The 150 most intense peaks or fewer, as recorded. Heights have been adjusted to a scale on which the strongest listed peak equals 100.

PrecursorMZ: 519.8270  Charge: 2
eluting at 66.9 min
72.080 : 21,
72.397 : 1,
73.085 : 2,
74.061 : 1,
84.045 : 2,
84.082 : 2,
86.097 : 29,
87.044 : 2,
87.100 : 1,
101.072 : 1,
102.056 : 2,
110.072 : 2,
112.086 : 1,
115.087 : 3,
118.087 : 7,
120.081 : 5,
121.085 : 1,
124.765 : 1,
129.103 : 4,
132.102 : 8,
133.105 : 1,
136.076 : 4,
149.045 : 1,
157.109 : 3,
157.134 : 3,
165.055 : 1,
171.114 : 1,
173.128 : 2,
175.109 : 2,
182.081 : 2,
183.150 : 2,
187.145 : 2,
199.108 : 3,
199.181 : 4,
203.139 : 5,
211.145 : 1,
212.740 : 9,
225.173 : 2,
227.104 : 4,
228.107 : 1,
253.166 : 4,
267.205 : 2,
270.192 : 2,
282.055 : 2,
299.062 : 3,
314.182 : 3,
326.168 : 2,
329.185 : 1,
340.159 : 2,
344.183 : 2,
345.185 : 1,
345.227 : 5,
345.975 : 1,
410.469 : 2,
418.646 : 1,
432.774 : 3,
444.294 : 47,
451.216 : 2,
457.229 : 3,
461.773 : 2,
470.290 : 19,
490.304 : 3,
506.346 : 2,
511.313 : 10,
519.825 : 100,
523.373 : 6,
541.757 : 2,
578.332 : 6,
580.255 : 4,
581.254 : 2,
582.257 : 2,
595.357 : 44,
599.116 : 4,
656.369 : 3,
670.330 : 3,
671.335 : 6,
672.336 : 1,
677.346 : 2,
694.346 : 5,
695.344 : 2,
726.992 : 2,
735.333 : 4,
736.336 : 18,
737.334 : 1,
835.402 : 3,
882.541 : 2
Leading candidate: RLLPDIRGV (confidence 0.99)
Modified residues: none
Theoretical neutral mass: 1037.6346 Da
Error: +4.7 ppm
Share of listed intensity explained: 58%
Cleavages seen: 6 of 8
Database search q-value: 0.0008
From protein: Biogenesis of lysosome-related organelles complex 1 subunit 3 (BLOC1S3, Q6QNY0)
Residues: 181-189
Species: Homo sapiens
Measured neutral mass: 1037.639 Da
Residues whose order the peaks leave open: P4-D5, I6-R7
Assigned peaks: 72.080 V immonium, 86.097 L/I immonium, 87.100 L/I immonium iso1, 112.086 R-NH3 immonium, 118.087 y1, 175.109 y2, 183.150 int(LP-CO), 211.145 int(LP), 253.166 b2-NH3, 270.192 b2, 314.182 y3-NH3, 432.774 b7^2, 444.294 y4, 511.313 prec-NH3^2, 519.825 prec^2, 578.332 b5-NH3, 595.357 b5, 656.369 y6, 882.541 y8

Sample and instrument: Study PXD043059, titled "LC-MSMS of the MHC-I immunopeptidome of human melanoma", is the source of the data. Source species: Homo sapiens. The sample: extract: MHC class I immunoprecipitated peptides. These are peptides measured without any protease digest. The instrument in this experiment was orbitrap.